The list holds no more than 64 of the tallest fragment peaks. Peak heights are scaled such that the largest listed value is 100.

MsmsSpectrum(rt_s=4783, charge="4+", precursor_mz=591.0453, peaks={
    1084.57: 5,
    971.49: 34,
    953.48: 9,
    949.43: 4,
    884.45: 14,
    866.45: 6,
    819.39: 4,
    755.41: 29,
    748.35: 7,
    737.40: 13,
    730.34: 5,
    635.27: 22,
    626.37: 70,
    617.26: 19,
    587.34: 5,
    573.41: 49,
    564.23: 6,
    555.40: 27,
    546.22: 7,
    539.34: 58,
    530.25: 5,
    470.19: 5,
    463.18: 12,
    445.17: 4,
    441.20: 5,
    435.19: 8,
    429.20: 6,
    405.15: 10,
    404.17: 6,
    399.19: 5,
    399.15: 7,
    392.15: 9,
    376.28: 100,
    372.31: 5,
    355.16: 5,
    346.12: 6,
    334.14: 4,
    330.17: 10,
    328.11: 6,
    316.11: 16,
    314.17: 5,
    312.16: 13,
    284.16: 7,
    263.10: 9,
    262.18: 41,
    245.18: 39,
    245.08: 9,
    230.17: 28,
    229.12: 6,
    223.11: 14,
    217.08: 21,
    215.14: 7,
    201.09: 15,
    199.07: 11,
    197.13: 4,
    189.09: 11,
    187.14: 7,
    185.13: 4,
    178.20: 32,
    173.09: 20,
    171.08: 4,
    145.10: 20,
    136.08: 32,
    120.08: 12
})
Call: TAFDEAIAELDTLSEESYK(tmt), very high
Molecular formula: C101[13C]4H162N21[15N]O39; Error: +2.0 ppm; Intensity explained: 72%; Cleavages seen: 13 of 18; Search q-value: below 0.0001; Source protein: 14-3-3 protein zeta/delta (Ywhaz, P63101); Position in protein: 194-212; Protein's organism: Mus musculus; Neutral mass: 2360.152 Da
Explained peaks: 120.08 is immonium F | 136.08 is immonium Y | 145.10 is a2 | 173.09 is b2 | 185.13 is int AI | 187.14 is int TL-CO | 189.09 is int DT-CO | 197.13 is int TL-H2O | 199.07 is int DT-H2O | 201.09 is int EA | 215.14 is int TL | 217.08 is int DT | 229.12 is int LD | 230.17 is intact tag | 245.08 is int DE | 263.10 is int FD | 312.16 is int LDT-H2O | 314.17 is int EAI | 316.11 is int DEA | 328.11 is int SEE-H2O | 330.17 is int LDT | 334.14 is int AFD | 346.12 is int SEE | 376.28 is y1 | 392.15 is int FDE | 429.20 is int DEAI | 435.19 is b4 | 463.18 is int AFDE | 539.34 is y2 | 546.22 is b5-H2O | 564.23 is b5 | 617.26 is b6-H2O | 626.37 is y3 | 635.27 is b6 | 730.34 is b7-H2O | 737.40 is y4-H2O | 748.35 is b7 | 755.41 is y4 | 819.39 is b8 | 866.45 is y5-H2O | 884.45 is y5 | 953.48 is y6-H2O | 971.49 is y6 | 1084.57 is y7

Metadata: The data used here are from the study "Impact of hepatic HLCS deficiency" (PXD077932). Organism: Mus musculus. The sample was digested using trypsin. Precursors were fragmented using HCD; instrument: Orbitrap Fusion Lumos.